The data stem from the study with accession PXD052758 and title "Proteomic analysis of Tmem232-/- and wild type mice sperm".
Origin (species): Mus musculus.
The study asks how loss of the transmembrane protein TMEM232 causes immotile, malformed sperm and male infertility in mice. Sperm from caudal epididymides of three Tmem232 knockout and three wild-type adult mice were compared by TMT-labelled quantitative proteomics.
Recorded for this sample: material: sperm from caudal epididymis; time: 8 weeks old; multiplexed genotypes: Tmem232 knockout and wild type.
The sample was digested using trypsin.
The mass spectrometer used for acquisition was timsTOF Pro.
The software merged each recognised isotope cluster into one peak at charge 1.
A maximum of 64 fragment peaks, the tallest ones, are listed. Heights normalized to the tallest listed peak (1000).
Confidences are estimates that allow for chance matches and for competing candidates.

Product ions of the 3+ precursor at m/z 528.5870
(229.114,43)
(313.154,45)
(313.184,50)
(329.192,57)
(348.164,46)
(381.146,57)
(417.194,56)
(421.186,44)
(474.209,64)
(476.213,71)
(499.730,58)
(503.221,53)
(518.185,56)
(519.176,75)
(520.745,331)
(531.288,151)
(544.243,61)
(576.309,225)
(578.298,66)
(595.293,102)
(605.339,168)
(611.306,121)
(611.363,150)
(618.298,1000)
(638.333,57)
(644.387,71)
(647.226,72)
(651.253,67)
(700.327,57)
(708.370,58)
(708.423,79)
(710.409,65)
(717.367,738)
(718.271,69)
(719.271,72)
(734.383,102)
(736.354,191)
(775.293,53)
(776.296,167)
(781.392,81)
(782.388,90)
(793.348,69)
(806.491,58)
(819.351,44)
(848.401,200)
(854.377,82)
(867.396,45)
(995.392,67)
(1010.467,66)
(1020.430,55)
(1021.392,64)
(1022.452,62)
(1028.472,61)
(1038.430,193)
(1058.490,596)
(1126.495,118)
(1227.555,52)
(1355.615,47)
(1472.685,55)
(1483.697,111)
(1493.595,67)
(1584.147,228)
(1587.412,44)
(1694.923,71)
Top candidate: IDKTDYMVGS(-18.01)YGPR
Est. probability: 85%
Alternatives: other - 15%
PTMs: dehydration on S10 | Elemental formula: C70H106N18O22S | Precursor mass error: -3.7 ppm | Backbone bonds with an ion: 7 of 13 | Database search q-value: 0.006 | Protein's organism: Mus musculus
Assignments: y3 +GPR at 329.192; y6 +GS(-18.01)Y at 618.298; y7 +V at 717.367; y8 +M at 848.401; y10 +DY at 1126.495; y11 +T at 1227.555; y12 +K at 1355.615; b6 at 736.354; b7 +M at 867.396; y5-NH3 at 544.243; y7-NH3 at 700.327